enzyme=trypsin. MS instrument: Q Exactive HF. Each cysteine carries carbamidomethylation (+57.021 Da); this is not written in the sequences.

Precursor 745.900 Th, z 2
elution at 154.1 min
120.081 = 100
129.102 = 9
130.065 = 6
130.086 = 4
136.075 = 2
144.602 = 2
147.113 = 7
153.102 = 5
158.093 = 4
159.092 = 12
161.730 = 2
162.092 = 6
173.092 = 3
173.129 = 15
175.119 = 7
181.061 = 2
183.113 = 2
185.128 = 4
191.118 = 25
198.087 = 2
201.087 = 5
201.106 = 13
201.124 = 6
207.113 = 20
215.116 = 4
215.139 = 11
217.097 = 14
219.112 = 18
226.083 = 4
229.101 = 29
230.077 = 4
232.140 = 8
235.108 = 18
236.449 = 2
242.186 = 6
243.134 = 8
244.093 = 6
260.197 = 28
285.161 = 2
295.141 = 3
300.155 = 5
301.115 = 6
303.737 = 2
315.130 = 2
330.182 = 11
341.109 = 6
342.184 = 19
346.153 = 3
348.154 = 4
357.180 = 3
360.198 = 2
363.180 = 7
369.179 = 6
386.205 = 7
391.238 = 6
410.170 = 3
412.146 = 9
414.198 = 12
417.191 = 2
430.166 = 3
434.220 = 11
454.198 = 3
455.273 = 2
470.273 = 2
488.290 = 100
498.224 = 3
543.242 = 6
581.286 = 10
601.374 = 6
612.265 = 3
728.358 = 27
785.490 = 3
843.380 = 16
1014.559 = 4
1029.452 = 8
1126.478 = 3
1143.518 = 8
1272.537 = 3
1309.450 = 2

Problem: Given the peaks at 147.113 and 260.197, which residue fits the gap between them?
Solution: Observed 113.084, residue mass 113.084, matched to leucine or isoleucine (L/I).

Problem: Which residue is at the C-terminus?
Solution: It is lysine (K).

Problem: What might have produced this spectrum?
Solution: FSLEGGDALIPMLK (prob. 0.99)

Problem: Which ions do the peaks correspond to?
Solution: 147.11 = y(1); 260.20 = y(2); 391.24 = y(3); 488.29 = y(4); 601.37 = y(5); 785.49 = y(7); 1014.56 = y(10); 235.11 = b(2); 129.10 = y(1)-18; 130.09 = y(1)-17; 242.19 = y(2)-18; 470.27 = y(9)-18(2+); 217.10 = b(2)-18; 330.18 = b(3)-18; 207.11 = a(2); 173.13 = SL-28 internal; 183.11 = SL-18 internal; 185.13 = AL internal; 201.11 = PM-28 internal; 201.12 = SL internal; 215.14 = LE-28 internal; 226.08 = EGG-18 internal; 229.10 = PM internal; 230.08 = GGD internal; 243.13 = LE internal; 244.09 = EGG internal; 300.16 = LEG internal; 301.12 = GGDA internal; 342.18 = IPM internal; 120.08 = imm(F)
Likely also present: FAENWDFFAMGR, 2+, precursor 745.83. Ions: 175.12 = y(1); 219.11 = b(2); 232.14 = y(2); 348.15 = b(3); 363.18 = y(3); 434.22 = y(4); 581.29 = y(5); 728.36 = y(6); 843.38 = y(7)